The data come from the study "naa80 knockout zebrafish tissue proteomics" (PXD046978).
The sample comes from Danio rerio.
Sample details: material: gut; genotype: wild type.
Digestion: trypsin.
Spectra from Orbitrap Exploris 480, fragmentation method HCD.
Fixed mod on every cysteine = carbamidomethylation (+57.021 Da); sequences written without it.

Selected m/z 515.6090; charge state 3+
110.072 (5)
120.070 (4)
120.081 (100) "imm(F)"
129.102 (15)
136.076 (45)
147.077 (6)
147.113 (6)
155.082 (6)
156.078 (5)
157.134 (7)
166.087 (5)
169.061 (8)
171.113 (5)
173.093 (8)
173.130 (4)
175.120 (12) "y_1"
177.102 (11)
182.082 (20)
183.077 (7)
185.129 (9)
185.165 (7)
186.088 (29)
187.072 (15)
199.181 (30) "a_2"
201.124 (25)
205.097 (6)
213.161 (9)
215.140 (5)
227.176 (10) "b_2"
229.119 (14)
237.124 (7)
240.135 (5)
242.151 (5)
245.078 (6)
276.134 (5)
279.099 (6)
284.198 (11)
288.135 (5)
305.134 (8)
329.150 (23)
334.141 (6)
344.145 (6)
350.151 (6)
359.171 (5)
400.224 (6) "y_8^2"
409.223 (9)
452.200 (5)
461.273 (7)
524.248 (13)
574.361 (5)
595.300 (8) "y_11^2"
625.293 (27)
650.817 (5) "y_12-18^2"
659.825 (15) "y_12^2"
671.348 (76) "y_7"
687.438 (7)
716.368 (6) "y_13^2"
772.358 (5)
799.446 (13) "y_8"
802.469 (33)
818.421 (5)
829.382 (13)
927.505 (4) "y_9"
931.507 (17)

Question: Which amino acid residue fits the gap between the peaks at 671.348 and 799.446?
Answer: Observed difference: 128.098. Matching residue: lysine (K). Residue mass: 128.095.

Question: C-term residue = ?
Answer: Arginine (R).

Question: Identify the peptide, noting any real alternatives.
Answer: LLEDFQKPGGVGER
Probability: 0.99
Probably co-isolated: VEDLINTVK, charge 2, m/z 515.79; its peaks: y_1 147.113, b_2 229.119, b_3 344.145, y_4 461.273, y_5 574.361, y_6 687.438, y_7 802.469, y_8 931.507